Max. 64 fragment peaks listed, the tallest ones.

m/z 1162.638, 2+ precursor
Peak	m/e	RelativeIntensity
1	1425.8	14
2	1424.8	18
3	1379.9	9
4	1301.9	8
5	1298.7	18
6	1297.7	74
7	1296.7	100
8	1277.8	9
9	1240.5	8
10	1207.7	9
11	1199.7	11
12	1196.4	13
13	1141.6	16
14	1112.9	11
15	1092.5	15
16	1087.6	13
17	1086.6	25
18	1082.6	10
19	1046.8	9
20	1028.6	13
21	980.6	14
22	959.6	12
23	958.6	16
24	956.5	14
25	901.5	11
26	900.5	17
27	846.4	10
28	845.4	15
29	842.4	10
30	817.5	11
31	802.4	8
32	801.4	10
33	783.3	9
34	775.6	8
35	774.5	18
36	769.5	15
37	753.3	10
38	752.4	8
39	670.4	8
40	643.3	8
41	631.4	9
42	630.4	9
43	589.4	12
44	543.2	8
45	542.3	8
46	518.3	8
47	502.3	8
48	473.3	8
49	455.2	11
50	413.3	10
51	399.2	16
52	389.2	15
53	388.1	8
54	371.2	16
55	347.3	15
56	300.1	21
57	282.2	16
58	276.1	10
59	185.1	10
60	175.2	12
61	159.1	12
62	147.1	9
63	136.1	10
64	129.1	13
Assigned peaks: a2 159.1; y1 175.2; y2 276.1; b3-H2O 282.2; b3 300.1; a4 or y3-H2O 371.2; y3 389.2; b4 399.2; y4 518.3; y5 589.4; b7-NH3 752.4; b7 769.5; y7 774.5; y7 iso1 775.6; y16++ 842.4; y8 845.4; y8 iso1 846.4; b8 900.5; b8 iso1 901.5; y9 958.6; y9 iso1 959.6; b9 1028.6; y11 1086.6; y11 iso1 1087.6; y12 1199.7; b12-H2O 1277.8; y13 1296.7; y13 iso1 1297.7; y14 1424.8; y14 iso1 1425.8
Assignment: VSLVLEQMQPLGALAGQAELTR - 99%
Share of listed intensity explained: 61%
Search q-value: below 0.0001
Taxon: Mus musculus
Measured neutral mass: 2323.261 Da
Residues the ladder does not order: V1-L3, L5-E6, G12-A13, G16-Q17

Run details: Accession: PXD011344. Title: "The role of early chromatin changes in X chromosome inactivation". The sample material stems from Mus musculus. Sample details: strain: TX1072 female embryonic stem cell line or derived clone; material: embryonic stem cell nuclear extract; extract: anti-FLAG immunoprecipitation, on-bead digest. Protein digestion was performed with trypsin. Instrument = Orbitrap Fusion; fragmentation = HCD. Low-resolution MS/MS; allow 0.5 m/z on fragment masses.